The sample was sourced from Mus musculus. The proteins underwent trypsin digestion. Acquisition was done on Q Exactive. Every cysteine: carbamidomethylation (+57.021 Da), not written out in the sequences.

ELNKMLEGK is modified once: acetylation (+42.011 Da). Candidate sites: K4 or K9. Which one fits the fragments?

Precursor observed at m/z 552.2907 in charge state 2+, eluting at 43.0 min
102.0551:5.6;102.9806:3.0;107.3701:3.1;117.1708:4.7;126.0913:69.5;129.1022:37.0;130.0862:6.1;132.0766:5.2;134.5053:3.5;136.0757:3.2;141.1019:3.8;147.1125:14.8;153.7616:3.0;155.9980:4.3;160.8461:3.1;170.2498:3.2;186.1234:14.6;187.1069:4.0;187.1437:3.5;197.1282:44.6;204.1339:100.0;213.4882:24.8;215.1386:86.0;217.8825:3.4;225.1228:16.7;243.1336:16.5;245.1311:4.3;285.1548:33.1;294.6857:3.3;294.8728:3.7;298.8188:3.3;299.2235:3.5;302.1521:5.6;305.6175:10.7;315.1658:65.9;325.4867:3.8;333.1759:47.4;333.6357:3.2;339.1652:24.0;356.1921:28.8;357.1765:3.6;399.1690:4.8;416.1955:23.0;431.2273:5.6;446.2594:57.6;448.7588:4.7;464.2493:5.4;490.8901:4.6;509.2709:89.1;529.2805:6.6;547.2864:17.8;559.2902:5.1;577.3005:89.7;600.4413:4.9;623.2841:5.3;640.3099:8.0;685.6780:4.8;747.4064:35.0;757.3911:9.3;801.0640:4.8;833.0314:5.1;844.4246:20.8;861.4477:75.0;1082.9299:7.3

Take y2 at 204.1339, y4 at 446.2594 and y5 at 577.3005: this evidence fits K4 and not K9. The modification lies on K4, hence ELNK[+42.0106]MLEGK.

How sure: 0.99
Fragment annotation:
a1 102.06
immonium K(ac)-NH3 126.09
y1-H2O 129.10
y1-NH3 130.09
y1 147.11
y2-H2O 186.12
y2-NH3 187.11
y2 204.13
a2 215.14
b2-H2O 225.12
b2 243.13
ML internal 245.13
NK[+42.0106] internal 285.15
K[+42.0106]M internal 302.15
y3-H2O 315.17
y3 333.18
b3-H2O 339.17
b3 357.18
NK[+42.0106]M internal 416.20
y7^2 431.23
y4 446.26
b4-H2O 509.27
LNK[+42.0106]M internal 529.28
y5-H2O 559.29
y5 577.30
b5-H2O 640.31
y6 747.41
y7-NH3 844.42
y7 861.45